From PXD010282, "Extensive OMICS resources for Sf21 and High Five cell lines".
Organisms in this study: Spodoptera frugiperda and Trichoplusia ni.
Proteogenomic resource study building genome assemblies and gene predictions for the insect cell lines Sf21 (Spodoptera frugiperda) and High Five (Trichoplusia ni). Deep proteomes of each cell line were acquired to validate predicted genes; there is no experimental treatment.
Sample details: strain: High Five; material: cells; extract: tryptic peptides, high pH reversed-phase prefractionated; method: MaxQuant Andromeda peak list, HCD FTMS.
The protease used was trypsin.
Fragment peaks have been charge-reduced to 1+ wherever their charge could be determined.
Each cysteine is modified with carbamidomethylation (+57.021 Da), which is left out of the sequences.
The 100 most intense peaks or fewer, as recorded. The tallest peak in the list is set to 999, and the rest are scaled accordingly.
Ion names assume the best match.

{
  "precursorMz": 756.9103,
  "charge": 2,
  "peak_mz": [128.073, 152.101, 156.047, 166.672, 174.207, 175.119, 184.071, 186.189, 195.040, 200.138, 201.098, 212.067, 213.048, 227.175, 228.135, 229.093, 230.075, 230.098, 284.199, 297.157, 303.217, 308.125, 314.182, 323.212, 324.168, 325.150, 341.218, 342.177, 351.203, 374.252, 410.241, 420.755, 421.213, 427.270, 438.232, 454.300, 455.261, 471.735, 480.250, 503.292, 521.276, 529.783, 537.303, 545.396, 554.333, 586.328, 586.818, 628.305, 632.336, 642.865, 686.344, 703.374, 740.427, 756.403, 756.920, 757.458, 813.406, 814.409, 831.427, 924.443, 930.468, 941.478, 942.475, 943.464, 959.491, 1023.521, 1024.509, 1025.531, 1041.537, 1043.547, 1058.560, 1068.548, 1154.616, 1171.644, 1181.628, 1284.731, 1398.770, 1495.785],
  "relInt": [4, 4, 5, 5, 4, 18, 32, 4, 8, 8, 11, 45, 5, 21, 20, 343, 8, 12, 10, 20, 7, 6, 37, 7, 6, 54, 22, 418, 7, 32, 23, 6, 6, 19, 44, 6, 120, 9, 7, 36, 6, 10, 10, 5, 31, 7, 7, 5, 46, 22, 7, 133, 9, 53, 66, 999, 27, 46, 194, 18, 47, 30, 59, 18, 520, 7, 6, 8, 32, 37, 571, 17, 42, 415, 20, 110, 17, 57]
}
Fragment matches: y2 +RK at 303.217, y3 +A at 374.252, y4 +E at 503.292, y5 +E at 632.336, y6 +A at 703.374, y7 +Q at 831.427, y8 +Q at 959.491, y8++ at 480.250, y9 +V at 1058.560, y9++ at 529.783, y10 +L at 1171.644, y10++ at 586.328, y11 +L at 1284.731, y11++ at 642.865, y12 +N at 1398.770, b2 +NN at 229.093, b3 +L at 342.177, b4 +L at 455.261, b5 +V at 554.333, y6-NH3 at 686.344, y7-NH3 at 814.409, y8-H2O at 941.478, y8-NH3++ at 471.735, y9-NH3 at 1041.537, y10-NH3 at 1154.616, b2-NH3 at 212.067, b3-H2O at 324.168, b3-NH3 at 325.150, b4-NH3 at 438.232, b5-NH3 at 537.303, a2 at 201.098, a3 at 314.182, a4 at 427.270, internal NL-CO at 200.138, internal LL at 227.175, internal NL at 228.135, internal NLL at 341.218, internal LLVQ at 454.300, b2 13C at 230.098
Candidates:
1) NNLLVQQAEEARK: 99%
Chemical formula: C63H109N21O22; Bond coverage: 11 of 12; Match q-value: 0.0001; Order not shown by the fragments: R12-K13